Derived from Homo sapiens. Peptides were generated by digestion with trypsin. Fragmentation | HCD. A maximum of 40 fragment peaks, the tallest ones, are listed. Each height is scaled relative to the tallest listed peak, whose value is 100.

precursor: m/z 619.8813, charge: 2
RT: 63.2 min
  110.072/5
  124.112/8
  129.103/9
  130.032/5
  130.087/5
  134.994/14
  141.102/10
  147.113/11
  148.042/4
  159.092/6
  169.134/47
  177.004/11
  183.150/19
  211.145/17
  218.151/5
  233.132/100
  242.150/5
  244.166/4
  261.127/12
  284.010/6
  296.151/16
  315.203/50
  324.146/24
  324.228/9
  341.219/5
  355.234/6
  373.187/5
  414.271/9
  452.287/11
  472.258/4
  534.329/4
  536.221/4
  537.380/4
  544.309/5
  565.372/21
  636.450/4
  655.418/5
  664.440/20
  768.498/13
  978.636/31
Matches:
#1 M(ox)LPLLQLVPAK (confidence 99%)
Modified residues: oxidation on M1 | Formula: C58H103N13O14S | Theoretical neutral mass: 1237.7468 Da | Mass error: +1.0 ppm | Intensity explained: 66% | Cleavages seen: 7 of 10 | From protein: SIGLEC family-like protein 1 (SIGLECL1, Q8N7X8) | Order not fixed by the main ion series: M1-L2, P3-L4, Q6-L7
Assignments:
- y1-H2O, 129.103
- y1-NH3, 130.087
- y1, 147.113
- int LP-CO, 183.150
- int LP, 211.145
- y2, 218.151
- a2, 233.132
- int LQ, 242.150
- b2, 261.127
- y3, 315.203
- int LPL, 324.228
- int QLV, 341.219
- int LLQ, 355.234
- y4, 414.271
- int PLLQ, 452.287
- int PLLQL, 565.372
- y6, 655.418
- int PLLQLV, 664.440
- y7, 768.498
- y9, 978.636